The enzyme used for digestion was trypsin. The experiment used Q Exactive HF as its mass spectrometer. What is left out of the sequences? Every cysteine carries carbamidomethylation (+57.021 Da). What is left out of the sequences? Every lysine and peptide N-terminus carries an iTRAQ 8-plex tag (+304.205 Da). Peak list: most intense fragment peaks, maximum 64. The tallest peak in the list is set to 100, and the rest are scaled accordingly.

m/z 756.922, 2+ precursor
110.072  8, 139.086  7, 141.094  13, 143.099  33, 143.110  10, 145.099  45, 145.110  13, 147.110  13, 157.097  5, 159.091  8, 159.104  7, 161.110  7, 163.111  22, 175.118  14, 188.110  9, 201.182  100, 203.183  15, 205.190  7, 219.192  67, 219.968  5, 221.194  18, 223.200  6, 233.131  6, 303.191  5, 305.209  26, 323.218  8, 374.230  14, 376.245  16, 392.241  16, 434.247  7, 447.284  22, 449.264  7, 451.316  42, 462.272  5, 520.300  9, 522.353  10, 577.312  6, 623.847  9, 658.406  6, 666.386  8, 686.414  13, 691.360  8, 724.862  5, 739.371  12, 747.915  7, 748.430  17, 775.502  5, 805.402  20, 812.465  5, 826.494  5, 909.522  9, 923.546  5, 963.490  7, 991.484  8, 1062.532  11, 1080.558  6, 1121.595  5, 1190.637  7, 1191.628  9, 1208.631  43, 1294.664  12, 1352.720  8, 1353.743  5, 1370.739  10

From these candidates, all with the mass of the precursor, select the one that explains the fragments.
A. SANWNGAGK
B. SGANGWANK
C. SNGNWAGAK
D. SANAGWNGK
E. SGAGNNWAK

The answer is E, SGAGNNWAK. For the b and y ions, the match counts are 4 for A, 7 for B, 6 for C, 4 for D and 9 for E.

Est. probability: 0.99
Fragment ions:
- 451.32: y1
- 522.35: y2
- 1121.60: y8
- 392.24: b1
- 449.26: b2
- 520.30: b3
- 691.36: b5
- 805.40: b6
- 991.48: b7
- 963.49: a7
- 747.92: p-H2O^2+
- 159.09: immonium W
- 305.21: whole tag